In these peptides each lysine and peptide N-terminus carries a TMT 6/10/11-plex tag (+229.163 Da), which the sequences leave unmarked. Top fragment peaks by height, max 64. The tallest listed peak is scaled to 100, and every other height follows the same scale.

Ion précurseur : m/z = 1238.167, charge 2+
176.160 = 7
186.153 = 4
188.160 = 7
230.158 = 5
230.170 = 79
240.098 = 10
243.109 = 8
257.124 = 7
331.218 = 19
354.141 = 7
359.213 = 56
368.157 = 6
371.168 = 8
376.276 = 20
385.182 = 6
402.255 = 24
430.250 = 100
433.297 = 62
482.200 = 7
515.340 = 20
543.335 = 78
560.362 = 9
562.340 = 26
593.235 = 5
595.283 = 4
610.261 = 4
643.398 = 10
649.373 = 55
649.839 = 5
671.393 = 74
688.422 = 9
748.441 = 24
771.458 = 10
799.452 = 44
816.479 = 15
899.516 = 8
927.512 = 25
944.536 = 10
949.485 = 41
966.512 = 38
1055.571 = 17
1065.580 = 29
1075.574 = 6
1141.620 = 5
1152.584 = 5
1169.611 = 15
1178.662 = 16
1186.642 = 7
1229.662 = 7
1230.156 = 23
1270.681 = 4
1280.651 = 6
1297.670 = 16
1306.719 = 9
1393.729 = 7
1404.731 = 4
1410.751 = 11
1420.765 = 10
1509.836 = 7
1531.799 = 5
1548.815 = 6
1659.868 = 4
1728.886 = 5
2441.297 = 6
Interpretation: EAIQQQQNQLVW(+31.99)VSEGK, probability 0.90
Modified residues: dioxidation on W12
Elemental formula: C102[13C]8H177N27[15N]2O35
Monoisotopic mass: 2474.3171 Da
Explained intensity: 86%
Species: Canis lupus
Order not fixed by the main ion series: none
Peak labels:
176.160 = 7 [n/a]
186.153 = 4 [n/a]
188.160 = 7 [n/a]
230.158 = 5 [n/a]
230.170 = 79 [cleaved tag]
240.098 = 10 [n/a]
243.109 = 8 [int(QN)]
257.124 = 7 [int(QQ)]
331.218 = 19 [a1+]
354.141 = 7 [n/a]
359.213 = 56 [b1+]
368.157 = 6 [n/a]
371.168 = 8 [int(QQN)]
376.276 = 20 [y1+]
385.182 = 6 [int(QQQ)]
402.255 = 24 [a2+]
430.250 = 100 [b2+]
433.297 = 62 [y2+]
482.200 = 7 [n/a]
515.340 = 20 [a3+]
543.335 = 78 [b3+]
560.362 = 9 [n/a]
562.340 = 26 [y3+]
593.235 = 5 [n/a]
595.283 = 4 [n/a]
610.261 = 4 [n/a]
643.398 = 10 [a4+]
649.373 = 55 [y4+]
649.839 = 5 [n/a]
671.393 = 74 [b4+]
688.422 = 9 [n/a]
748.441 = 24 [y5+]
771.458 = 10 [a5+]
799.452 = 44 [b5+]
816.479 = 15 [n/a]
899.516 = 8 [a6+]
927.512 = 25 [b6+]
944.536 = 10 [n/a]
949.485 = 41 [y6-NH3+]
966.512 = 38 [y6+]
1055.571 = 17 [b7+]
1065.580 = 29 [y7+]
1075.574 = 6 [n/a]
1141.620 = 5 [a8+]
1152.584 = 5 [b8-NH3+]
1169.611 = 15 [b8+]
1178.662 = 16 [y8+]
1186.642 = 7 [n/a]
1229.662 = 7 [p-NH3++]
1230.156 = 23 [n/a]
1270.681 = 4 [n/a]
1280.651 = 6 [b9-NH3+]
1297.670 = 16 [b9+]
1306.719 = 9 [y9+]
1393.729 = 7 [b10-NH3+]
1404.731 = 4 [n/a]
1410.751 = 11 [b10+]
1420.765 = 10 [y10+]
1509.836 = 7 [b11+]
1531.799 = 5 [y11-NH3+]
1548.815 = 6 [y11+]
1659.868 = 4 [y12-NH3+]
1728.886 = 5 [n/a]
2441.297 = 6 [n/a]

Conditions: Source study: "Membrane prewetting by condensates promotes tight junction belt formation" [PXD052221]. Derived from Canis lupus familiaris. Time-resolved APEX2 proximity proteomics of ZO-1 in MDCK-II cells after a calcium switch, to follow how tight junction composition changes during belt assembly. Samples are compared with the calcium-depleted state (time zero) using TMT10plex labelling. Sample conditions: strain: MDCK-II. Digestion: trypsin. Instrument: Orbitrap Fusion Lumos.